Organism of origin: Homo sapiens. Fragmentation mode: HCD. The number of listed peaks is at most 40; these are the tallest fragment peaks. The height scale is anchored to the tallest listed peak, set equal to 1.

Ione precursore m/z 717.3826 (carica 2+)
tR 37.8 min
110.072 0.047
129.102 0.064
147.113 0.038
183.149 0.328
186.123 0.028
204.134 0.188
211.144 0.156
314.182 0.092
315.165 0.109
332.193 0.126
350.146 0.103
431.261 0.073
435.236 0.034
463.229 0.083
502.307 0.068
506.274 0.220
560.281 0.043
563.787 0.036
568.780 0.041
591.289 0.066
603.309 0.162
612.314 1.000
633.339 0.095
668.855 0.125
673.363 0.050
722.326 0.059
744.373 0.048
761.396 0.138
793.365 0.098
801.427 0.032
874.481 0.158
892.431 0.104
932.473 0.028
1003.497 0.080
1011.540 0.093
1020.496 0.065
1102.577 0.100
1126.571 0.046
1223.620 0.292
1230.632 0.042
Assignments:
612.314,y11 2+
183.149,a2
1223.620,y11
506.274,y9 2+
204.134,y2
603.309,y11-H2O 2+
874.481,y8
211.144,b2
761.396,y7
332.193,y3
668.855,y12 2+
315.165,y3-NH3
350.146,internal PDH
1102.577,b10
633.339,y6
1011.540,y9
314.182,y3-H2O
463.229,internal LPDH
1003.497,b9
431.261,y4
591.289,internal PDHLQ
129.102,y1-H2O
722.326,internal PDHLQM
673.363,b6
744.373,y7-NH3
110.072,Imm-H
1126.571,y10
560.281,b5
1230.632,b11
147.113,y1
563.787,y10 2+
801.427,b7
932.473,b8
186.123,y2-H2O
Possible identities:
- PLPDHLQMAVQGK (0.99)
Modified residues: none; Formula: C63H104N18O18S; Precursor mass error: +0.7 ppm; Bond coverage: 12 of 12; Protein: SWI/SNF-related matrix-associated actin-dependent regulator of chromatin subfamily A member 4 (SMARCA4, P51532); Species: Homo sapiens; Residues the ladder does not order: none